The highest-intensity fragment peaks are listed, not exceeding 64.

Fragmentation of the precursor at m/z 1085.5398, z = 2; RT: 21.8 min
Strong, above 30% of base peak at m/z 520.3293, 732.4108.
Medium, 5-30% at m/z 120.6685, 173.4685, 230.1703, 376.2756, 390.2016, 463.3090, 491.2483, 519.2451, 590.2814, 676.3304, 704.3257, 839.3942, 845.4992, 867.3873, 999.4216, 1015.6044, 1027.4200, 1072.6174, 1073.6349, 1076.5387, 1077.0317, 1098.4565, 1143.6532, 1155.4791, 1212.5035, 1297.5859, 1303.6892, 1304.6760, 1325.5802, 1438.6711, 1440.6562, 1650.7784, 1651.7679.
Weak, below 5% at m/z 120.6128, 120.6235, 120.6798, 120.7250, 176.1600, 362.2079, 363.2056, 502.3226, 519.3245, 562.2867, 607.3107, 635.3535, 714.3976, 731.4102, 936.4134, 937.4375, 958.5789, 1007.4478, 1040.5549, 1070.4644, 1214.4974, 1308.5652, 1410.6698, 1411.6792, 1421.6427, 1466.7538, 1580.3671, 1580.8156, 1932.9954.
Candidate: (tmt)-C(cam)EANYC(cam)AGGLLPDGSK(tmt) (confidence 0.99)
Modified residues: a TMT 6/10/11-plex tag on the N-terminus, carbamidomethylation on C1, carbamidomethylation on C6 and a TMT 6/10/11-plex tag on K16
Chemical formula: C86[13C]8H150N22[15N]2O30S2
Calculated mass: 2169.0600 Da
Precursor mass error: +2.3 ppm
Intensity explained: 86%
Bond coverage: 15 of 15
From protein: Kazal-like domain-containing protein (CHLRE_14g632450v5, A0A2K3CYT0)
Location: 591-606
Neutral mass: 2169.065 Da
Peak labels:
732.41	y(5)+
520.33	y(3)+
230.17	intact tag
704.33	b(4)+
1325.58	b(10)+
1438.67	b(11)+
1077.03	precursor-NH3++
1027.42	b(6)+
519.25	b(2)+
845.50	y(6)+
867.39	b(5)+
1212.50	b(9)+
590.28	b(3)+
1072.62	y(9)+
376.28	y(1)+
390.20	b(1)+
1098.46	b(7)+
1143.65	y(10)+
1303.69	y(11)+
1076.54	precursor-H2O++
839.39	a(5)+
1155.48	b(8)+
999.42	a(6)+
1015.60	y(8)+
1297.59	a(10)+
491.25	a(2)+
676.33	a(4)+
463.31	y(2)+
1466.75	y(12)+
362.21	a(1)+
562.29	a(3)+
714.40	y(5)-H2O+
958.58	y(7)+
1308.57	b(10)-NH3+
635.35	y(4)+
1411.68	a(11)+ 13C
1410.67	a(11)+
502.32	y(3)-H2O+
1421.64	b(11)-NH3+
1070.46	a(7)+

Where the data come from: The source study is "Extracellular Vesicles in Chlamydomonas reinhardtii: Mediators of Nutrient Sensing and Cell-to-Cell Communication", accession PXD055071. Organism(s): Chlamydomonas reinhardtii. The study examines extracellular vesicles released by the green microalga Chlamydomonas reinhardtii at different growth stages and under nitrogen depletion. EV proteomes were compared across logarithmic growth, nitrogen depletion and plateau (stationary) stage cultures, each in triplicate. Sample conditions: material: extracellular vesicles from culture medium. enzyme=trypsin. Mass spectrometer: Orbitrap Fusion. Fragmentation method: HCD.